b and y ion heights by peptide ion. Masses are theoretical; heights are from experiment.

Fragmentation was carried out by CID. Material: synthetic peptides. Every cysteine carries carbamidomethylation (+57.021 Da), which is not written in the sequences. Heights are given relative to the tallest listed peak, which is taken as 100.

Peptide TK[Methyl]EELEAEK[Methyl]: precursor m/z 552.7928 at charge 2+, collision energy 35
{161.128, 7} y1+
{244.166, 15} b2+
{290.171, 13} y2+
{302.171, 3} y5++
{308.171, 4} b5++
{361.208, 43} y3+
{372.692, 8} b6++
{373.208, 19} b3+
{431.214, 35} y7++
{472.732, 13} b8++
{490.251, 13} y4+
{502.251, 43} b4+
{603.335, 22} y5+
{615.335, 12} b5+
{732.377, 26} y6+
{744.377, 33} b6+
{815.415, 11} b7+
{861.420, 100} y7+
{944.457, 30} b8+
{1003.531, 1} y8+

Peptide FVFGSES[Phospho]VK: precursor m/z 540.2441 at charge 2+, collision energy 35
{246.181, 2} y2+
{247.144, 38} b2+
{315.131, 1} y5++
{394.213, 13} b3+
{413.180, 4} y3+
{451.234, 4} b4+
{466.710, 4} y8++
{629.254, 5} y5+
{667.309, 3} b6+
{686.276, 25} y6+
{833.344, 100} y7+
{834.307, 36} b7+
{932.412, 6} y8+
{933.375, 4} b8+

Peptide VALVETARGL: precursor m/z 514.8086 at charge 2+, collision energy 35
{171.113, 10} b2+
{189.123, 6} y2+
{284.197, 30} b3+
{345.224, 12} y3+
{373.214, 2} y7++
{383.265, 33} b4+
{416.262, 18} y4+
{420.751, 21} b8++
{429.756, 30} y8++
{449.261, 33} b9++
{465.274, 3} y9++
{613.356, 7} b6+
{646.352, 100} y6+
{684.393, 5} b7+
{745.420, 45} y7+
{840.494, 21} b8+
{858.504, 27} y8+
{897.515, 10} b9+
{929.541, 3} y9+

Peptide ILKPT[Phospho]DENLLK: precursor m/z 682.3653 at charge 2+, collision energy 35
{227.175, 2} b2+
{260.197, 2} y2+
{355.270, 4} b3+
{373.281, 1} y3+
{452.323, 1} b4+
{487.324, 3} y4+
{569.281, 34} y9++
{616.366, 9} y5+
{625.823, 7} y10++
{633.337, 100} b5+
{731.393, 9} y6+
{748.364, 6} b6+
{877.407, 1} b7+
{912.407, 14} y7+
{991.450, 3} b8+
{1009.460, 41} y8+
{1104.534, 3} b9+
{1137.555, 5} y9+
{1217.618, 5} b10+

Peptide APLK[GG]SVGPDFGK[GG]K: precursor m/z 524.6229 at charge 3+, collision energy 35
{169.097, 5} b2+
{262.663, 1} b4++
{282.181, 6} b3+
{297.174, 8} y4++
{306.179, 1} b5++
{355.713, 6} b6++
{384.224, 4} b7++
{389.251, 7} y2+
{403.214, 100} y6++
{431.725, 99} y7++
{432.751, 9} b8++
{446.272, 41} y3+
{481.259, 14} y8++
{490.264, 25} b9++
{563.798, 11} b10++
{592.309, 1} b11++
{593.341, 35} y4+
{611.351, 6} b5+
{645.844, 39} y10++
{702.386, 44} y11++
{708.367, 15} y5+
{710.420, 37} b6+
{713.378, 11} b12++
{750.912, 11} y12++
{767.441, 37} b7+
{805.420, 16} y6+
{862.442, 15} y7+
{961.510, 1} y8+
{979.521, 4} b9+
{1048.542, 1} y9+

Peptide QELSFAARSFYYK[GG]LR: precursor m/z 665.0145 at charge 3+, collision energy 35
{258.108, 2} b2+
{288.203, 3} y2+
{347.206, 3} y4++
{371.193, 2} b3+
{428.737, 6} y5++
{502.272, 1} y6++
{530.341, 7} y3+
{545.788, 1} y7++
{569.288, 2} b10++
{623.838, 8} y8++
{650.820, 2} b11++
{659.357, 100} y9++
{693.404, 14} y4+
{694.875, 25} y10++
{768.410, 18} y11++
{811.926, 21} y12++
{856.468, 13} y5+
{868.468, 29} y13++
{909.962, 2} b14++
{932.989, 2} y14++
{1003.536, 2} y6+
{1090.568, 2} y7+

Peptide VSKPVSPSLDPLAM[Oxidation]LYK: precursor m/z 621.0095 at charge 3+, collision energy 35
{187.108, 1} b2+
{310.176, 4} y2+
{315.203, 3} b3+
{377.712, 2} y6++
{391.724, 1} b8++
{412.255, 3} b4+
{423.260, 2} y3+
{426.238, 62} y7++
{448.266, 11} b9++
{483.752, 24} y8++
{505.779, 100} b10++
{511.324, 5} b5+
{540.294, 8} y9++
{554.306, 2} b11++
{570.296, 4} y4+
{583.810, 2} y10++
{598.356, 10} b6+
{610.848, 3} b12++
{632.336, 9} y11++
{641.333, 10} y5+
{646.366, 2} b13++
{675.852, 4} y12++
{719.884, 2} b14++
{754.417, 9} y6+
{773.913, 3} y14++
{776.426, 6} b15++
{782.441, 7} b8+
{837.960, 7} y15++
{851.470, 71} y7+
{857.958, 12} b16++
{881.476, 4} y16++
{895.525, 9} b9+
{966.496, 21} y8+
{1010.552, 34} b10+
{1079.581, 1} y9+

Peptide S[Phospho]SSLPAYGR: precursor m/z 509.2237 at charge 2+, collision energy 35
{175.119, 2} y1+
{232.140, 8} y2+
{255.038, 4} b2+
{342.070, 12} b3+
{395.204, 4} y3+
{455.154, 21} b4+
{466.241, 2} y4+
{563.294, 100} y5+
{623.244, 2} b6+
{676.378, 10} y6+
{763.410, 3} y7+
{786.307, 4} b7+

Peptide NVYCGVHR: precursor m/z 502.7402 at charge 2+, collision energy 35
{175.119, 7} y1+
{214.119, 23} b2+
{312.178, 12} y2+
{314.653, 2} y5++
{377.182, 15} b3+
{396.185, 65} y6++
{411.246, 7} y3+
{445.719, 19} y7++
{468.268, 21} y4+
{537.213, 3} b4+
{628.298, 37} y5+
{693.302, 4} b6+
{791.362, 100} y6+
{830.361, 8} b7+

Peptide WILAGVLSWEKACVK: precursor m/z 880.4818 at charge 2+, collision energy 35
{300.171, 14} b2+
{406.212, 10} y3+
{413.255, 10} b3+
{460.737, 7} y7++
{477.249, 18} y4+
{484.292, 6} b4+
{504.253, 4} y8++
{541.313, 8} b5+
{560.795, 6} y9++
{605.344, 24} y5+
{610.329, 15} y10++
{638.840, 11} y11++
{640.382, 29} b6+
{642.361, 7} b11++
{674.358, 26} y12++
{677.880, 6} b12++
{730.900, 100} y13++
{734.387, 21} y6+
{753.466, 22} b7+
{757.895, 11} b13++
{787.442, 21} y14++
{807.429, 19} b14++
{840.498, 22} b8+
{920.466, 35} y7+
{1007.498, 90} y8+
{1026.577, 10} b9+
{1120.582, 90} y9+
{1155.620, 14} b10+
{1219.650, 22} y10+
{1276.672, 69} y11+
{1283.715, 24} b11+
{1347.709, 42} y12+
{1354.752, 21} b12+
{1460.793, 35} y13+
{1514.782, 10} b13+
{1613.851, 17} b14+

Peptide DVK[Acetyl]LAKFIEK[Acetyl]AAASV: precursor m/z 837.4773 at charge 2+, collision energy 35
{276.155, 3} y3+
{347.193, 3} y4+
{385.208, 5} b3+
{418.230, 9} y5+
{489.269, 1} y9++
{498.292, 6} b4+
{569.329, 10} b5+
{588.335, 12} y6+
{588.835, 2} y11++
{645.377, 2} y12++
{664.385, 20} b11++
{697.424, 61} b6+
{699.903, 67} b12++
{717.378, 32} y7+
{730.430, 4} y13++
{735.422, 100} b13++
{778.938, 90} b14++
{779.964, 46} y14++
{830.462, 4} y8+
{844.493, 30} b7+
{957.577, 62} b8+
{977.530, 28} y9+
{1086.619, 21} b9+
{1256.725, 31} b10+
{1327.762, 31} b11+
{1398.799, 23} b12+
{1469.836, 5} b13+